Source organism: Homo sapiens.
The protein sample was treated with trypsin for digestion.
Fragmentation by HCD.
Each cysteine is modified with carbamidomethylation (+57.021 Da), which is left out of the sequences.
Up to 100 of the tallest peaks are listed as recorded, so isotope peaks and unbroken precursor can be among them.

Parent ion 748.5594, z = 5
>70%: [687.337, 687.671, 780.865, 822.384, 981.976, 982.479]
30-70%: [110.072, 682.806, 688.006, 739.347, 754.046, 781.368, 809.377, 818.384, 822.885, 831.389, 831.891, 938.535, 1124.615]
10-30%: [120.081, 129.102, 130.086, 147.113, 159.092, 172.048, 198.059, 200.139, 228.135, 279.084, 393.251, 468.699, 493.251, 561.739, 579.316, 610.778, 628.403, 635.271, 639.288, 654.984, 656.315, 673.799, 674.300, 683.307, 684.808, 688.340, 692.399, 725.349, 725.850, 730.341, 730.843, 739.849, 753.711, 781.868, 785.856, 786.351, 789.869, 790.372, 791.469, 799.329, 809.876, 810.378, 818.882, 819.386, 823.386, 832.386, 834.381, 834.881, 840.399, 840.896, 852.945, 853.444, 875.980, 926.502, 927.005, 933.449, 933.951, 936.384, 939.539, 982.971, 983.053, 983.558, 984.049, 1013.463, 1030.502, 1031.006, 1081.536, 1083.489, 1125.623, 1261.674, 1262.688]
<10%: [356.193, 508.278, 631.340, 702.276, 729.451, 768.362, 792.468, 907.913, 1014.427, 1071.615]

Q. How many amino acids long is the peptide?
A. Its length is 31 residues.

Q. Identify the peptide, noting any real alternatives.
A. NLQHYYTYHGSLTTPPCTEN(+0.98)VHWFVLADFVK [confident]

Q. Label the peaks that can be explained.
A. 110.072: immonium H, 120.081: immonium F, 129.102: y1-H2O, 130.086: y1-NH3, 147.113: y1, 159.092: immonium W, 200.139: a2, 228.135: b2, 356.193: b3, 393.251: y3, 493.251: b4, 508.278: y4, 579.316: y5, 610.778: b9++, 631.340: y10++, 639.288: b10++, 654.984: y16+++, 656.315: b5, 673.799: b11-H2O++, 674.300: b11-H2O++ M+1, 682.806: b11++, 683.307: b11++ M+1, 687.337: y17+++, 687.671: y17+++ M+1, 688.006: y17+++ M+2, 688.340: y17+++ M+3, 692.399: y6, 702.276: int PCTEN(+0.98)V, 730.341: b12-H2O++, 730.843: b12-H2O++ M+1, 739.347: b12++, 739.849: b12++ M+1, 780.865: b13-H2O++, 781.368: b13-H2O++ M+1, 781.868: b13-H2O++ M+2, 789.869: b13++, 790.372: b13++ M+1, 791.469: y7, 792.468: y7 M+1, 831.389: b14-H2O++, 831.891: b14-H2O++ M+1, 832.386: b14-H2O++ M+2, 840.399: b14++, 840.896: b14++ M+1, 933.449: y15++, 933.951: y15++ M+1, 938.535: y8, 939.539: y8 M+1, 981.976: y16++, 982.479: y16++ M+1, 1030.502: y17++, 1031.006: y17++ M+1, 1083.489: b8, 1124.615: y9, 1125.623: y9 M+1, 1261.674: y10, 1262.688: y10 M+1

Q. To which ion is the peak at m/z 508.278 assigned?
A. The identity of the m/z 508.278 peak is y4: the last 4 residues (DFVK), charge 1+.

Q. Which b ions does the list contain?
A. b2, b3, b4, b5, b8, b9, b10, b11, b12, b13 and b14.